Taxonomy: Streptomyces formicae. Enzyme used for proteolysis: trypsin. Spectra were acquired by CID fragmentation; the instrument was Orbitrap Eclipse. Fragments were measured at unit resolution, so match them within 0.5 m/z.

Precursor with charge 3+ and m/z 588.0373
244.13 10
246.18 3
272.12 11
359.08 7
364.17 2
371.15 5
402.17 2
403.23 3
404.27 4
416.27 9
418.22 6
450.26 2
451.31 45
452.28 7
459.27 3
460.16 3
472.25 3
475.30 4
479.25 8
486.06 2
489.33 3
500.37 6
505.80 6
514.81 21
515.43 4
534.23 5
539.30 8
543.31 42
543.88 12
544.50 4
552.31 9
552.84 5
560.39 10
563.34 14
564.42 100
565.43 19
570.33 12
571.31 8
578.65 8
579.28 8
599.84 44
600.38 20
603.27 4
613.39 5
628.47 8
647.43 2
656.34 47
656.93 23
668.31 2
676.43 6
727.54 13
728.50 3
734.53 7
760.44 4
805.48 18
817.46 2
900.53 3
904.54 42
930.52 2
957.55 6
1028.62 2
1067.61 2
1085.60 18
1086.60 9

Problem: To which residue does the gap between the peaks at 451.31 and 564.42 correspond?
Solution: The gap amounts to 113.11; the matching residue is leucine or isoleucine (L/I) at residue mass 113.08.

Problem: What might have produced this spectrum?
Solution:
  [+304.2071]-LPLVDDAGILK[+304.2071] [0.99]

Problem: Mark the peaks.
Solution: 403.23 y5++, 418.22 b1, 451.31 y1, 452.28 y1 iso1, 479.25 b6++, 505.80 b7-H2O++, 514.81 b7++, 515.43 b2, 543.31 b8++, 564.42 y2, 565.43 y2 iso1, 599.84 b9++, 628.47 b3, 647.43 b10-H2O++, 656.34 b10++, 727.54 b4, 728.50 b4 iso1, 734.53 y4, 805.48 y5, 957.55 b6, 1028.62 b7, 1067.61 b8-H2O, 1085.60 b8, 1086.60 b8 iso1

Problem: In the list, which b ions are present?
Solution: b1, b2, b3, b4, b6, b7, b8, b9 and b10.

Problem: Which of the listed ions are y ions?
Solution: y1, y2, y4 and y5.